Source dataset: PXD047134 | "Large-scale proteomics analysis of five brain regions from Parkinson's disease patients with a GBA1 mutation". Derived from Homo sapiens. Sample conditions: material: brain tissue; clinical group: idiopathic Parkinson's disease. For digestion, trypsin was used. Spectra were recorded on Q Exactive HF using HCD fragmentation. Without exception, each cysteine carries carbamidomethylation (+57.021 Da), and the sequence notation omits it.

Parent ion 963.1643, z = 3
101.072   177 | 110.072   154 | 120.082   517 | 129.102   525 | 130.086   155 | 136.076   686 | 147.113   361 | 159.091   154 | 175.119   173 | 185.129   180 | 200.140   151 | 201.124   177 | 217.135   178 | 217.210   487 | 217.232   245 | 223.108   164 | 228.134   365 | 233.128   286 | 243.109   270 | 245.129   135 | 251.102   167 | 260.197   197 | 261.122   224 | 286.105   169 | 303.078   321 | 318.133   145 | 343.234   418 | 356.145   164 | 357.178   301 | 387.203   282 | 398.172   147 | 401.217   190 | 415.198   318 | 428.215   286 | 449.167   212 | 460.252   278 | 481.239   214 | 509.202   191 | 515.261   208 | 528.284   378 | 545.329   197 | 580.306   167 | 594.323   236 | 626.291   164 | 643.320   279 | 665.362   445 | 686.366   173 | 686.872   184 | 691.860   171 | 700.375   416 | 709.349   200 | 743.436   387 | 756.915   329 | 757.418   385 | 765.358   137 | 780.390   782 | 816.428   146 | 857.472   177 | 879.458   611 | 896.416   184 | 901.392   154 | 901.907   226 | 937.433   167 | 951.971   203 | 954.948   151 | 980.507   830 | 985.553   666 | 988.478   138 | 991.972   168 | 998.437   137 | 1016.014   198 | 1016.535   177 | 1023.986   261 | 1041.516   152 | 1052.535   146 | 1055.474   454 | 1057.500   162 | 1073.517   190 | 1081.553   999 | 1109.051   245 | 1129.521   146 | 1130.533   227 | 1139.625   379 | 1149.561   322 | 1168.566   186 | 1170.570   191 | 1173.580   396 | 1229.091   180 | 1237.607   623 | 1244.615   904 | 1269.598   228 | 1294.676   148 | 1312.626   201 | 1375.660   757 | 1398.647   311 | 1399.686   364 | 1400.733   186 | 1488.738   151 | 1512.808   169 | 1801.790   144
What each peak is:
- 147.113: y1 +K
- 260.197: y2 +L
- 594.323: y5 +NGY
- 665.362: y6 +A
- 780.390: y7 +D
- 879.458: y8 +V
- 980.507: y9 +T
- 1081.553: y10 +T
- 1244.615: y11 +Y
- 1375.660: y12 +M
- 1488.738: y13 +I
- 951.971: y17++
- 1016.014: y18++ +Q
- 343.234: b3 +KIT
- 743.436: b7
- 985.553: b9 +NQ
- 1139.625: b11 +PG
- 700.375: b13++ +PY
- 1512.808: b14 +I
- 756.915: b14++
- 129.102: y1-H2O
- 130.086: y1-NH3
- 691.860: b13-NH3++
- 243.109: internal ANG
- 401.217: internal PFGV
- 415.198: internal PGPY
- 515.261: internal PFGVN
- 528.284: internal PGPYI
- 643.320: internal PFGVNQ
- 101.072: immonium Q
- 120.082: immonium F
- 136.076: immonium Y
- 757.418: b14++ M+1
Best hit: KITPFGVNQPGPYIMYTTVDANGYLK, 99%
PTMs: none
Chemical formula: C134H203N31O38S
Theoretical neutral mass: 2886.4626 Da
Matched intensity: 49%
Measured neutral mass: 2886.471 Da